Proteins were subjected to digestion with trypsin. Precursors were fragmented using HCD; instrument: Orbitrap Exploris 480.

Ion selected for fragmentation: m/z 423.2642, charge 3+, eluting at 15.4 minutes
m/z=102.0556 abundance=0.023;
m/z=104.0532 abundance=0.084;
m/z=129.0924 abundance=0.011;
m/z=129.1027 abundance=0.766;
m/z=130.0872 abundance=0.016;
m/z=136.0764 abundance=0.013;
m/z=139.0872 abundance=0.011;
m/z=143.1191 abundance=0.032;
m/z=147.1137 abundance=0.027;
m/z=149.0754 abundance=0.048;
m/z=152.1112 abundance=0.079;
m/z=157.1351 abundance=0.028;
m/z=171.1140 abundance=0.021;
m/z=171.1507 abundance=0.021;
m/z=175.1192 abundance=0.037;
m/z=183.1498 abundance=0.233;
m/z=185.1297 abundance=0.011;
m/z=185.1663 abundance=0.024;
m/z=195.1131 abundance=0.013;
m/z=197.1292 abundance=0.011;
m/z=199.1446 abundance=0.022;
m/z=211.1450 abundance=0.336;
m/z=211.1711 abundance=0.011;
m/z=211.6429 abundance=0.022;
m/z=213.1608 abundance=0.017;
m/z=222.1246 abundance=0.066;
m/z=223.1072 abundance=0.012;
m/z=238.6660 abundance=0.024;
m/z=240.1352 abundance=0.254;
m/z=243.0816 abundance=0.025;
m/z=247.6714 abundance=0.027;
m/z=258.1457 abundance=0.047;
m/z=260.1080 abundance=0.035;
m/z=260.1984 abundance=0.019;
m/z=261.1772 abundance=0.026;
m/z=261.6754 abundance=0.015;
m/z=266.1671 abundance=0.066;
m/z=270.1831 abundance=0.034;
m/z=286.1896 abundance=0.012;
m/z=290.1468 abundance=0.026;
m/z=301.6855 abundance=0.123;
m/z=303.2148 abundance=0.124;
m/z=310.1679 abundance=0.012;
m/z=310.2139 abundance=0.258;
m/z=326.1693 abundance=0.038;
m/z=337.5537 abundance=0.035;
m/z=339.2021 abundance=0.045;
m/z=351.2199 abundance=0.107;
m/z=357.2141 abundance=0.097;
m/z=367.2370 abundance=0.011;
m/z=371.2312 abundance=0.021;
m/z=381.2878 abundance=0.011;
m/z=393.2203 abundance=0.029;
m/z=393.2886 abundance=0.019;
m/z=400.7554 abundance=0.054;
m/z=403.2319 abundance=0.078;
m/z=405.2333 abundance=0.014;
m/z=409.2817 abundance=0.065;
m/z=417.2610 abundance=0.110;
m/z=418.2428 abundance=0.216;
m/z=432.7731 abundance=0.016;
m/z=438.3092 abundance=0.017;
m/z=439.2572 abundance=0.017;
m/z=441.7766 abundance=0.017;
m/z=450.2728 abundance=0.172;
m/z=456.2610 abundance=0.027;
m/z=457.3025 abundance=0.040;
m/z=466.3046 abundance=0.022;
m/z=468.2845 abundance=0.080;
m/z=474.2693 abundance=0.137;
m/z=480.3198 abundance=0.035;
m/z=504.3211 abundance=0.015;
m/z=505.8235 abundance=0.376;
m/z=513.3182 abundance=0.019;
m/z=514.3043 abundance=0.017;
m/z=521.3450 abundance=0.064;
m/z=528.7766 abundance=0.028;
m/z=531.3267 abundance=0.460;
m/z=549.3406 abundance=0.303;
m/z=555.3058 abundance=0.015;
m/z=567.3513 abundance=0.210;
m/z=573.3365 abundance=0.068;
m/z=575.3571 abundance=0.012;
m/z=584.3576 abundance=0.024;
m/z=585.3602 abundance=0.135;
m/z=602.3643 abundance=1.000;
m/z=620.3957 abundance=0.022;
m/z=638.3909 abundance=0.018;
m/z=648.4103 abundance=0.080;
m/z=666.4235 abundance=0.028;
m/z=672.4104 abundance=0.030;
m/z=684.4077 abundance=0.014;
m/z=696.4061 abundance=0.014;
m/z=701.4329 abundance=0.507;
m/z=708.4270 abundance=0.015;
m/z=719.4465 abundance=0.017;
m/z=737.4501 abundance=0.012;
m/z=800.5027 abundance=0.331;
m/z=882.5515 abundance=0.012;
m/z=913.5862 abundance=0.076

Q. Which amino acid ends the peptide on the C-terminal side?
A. That is lysine (K).

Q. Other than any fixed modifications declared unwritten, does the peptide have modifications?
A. Negative.

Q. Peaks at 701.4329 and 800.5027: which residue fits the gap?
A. The gap amounts to 99.0698; the matching residue is valine (V) at residue mass 99.0684.

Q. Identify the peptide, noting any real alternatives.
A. {"EKPLVVALDRK": "high"}

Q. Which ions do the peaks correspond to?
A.
ion	m/z
y1	147.1137
y2	303.2148
y2^2	152.1112
y3	418.2428
y4	531.3267
y4^2	266.1671
y5	602.3643
y5^2	301.6855
y6	701.4329
y6^2	351.2199
y7	800.5027
y7^2	400.7554
y8	913.5862
y9^2	505.8235
y9^3	337.5537
b2	258.1457
b4	468.2845
b5	567.3513
b6	666.4235
y1-18	129.1027
y1-17	130.0872
y2-17	286.1896
y4-18	513.3182
y4-17	514.3043
y5-18	584.3576
y6-17	684.4077
b2-18	240.1352
b4-18	450.2728
b5-18	549.3406
b6-18	648.4103
b7-18	719.4465
a1	102.0556
precursor-18^3	417.2610
internal VA-28	143.1191
internal AL-28	157.1351
internal VA	171.1140
internal VV-28	171.1507
internal PL-28	183.1498
internal AL	185.1297
internal LV-28	185.1663
internal VV	199.1446
internal PL	211.1450
internal LV	213.1608
internal VVA	270.1831
internal PLV	310.2139
internal PLVV	409.2817
internal KPLV	438.3092
internal ALDR	456.2610
internal PLVVA	480.3198